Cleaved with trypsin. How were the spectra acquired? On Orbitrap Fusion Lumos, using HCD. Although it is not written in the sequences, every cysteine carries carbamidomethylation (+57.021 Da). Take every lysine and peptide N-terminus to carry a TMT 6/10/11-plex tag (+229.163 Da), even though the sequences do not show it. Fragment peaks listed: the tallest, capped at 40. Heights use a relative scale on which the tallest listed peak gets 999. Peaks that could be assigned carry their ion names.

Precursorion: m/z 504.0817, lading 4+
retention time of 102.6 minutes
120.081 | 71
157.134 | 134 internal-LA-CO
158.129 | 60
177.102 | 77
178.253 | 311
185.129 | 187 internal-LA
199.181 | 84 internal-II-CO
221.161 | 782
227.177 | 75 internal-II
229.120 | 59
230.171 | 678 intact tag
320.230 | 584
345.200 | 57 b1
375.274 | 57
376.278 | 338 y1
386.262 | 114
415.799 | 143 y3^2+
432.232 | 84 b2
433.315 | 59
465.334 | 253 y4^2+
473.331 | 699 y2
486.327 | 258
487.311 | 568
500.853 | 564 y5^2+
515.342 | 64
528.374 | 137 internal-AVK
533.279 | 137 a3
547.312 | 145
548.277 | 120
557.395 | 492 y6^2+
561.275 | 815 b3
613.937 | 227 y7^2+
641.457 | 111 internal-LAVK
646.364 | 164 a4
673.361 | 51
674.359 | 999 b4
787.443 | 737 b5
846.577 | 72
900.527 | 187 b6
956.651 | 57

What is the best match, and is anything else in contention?
DSEIILLAVKPK
Reliability: confident, 99%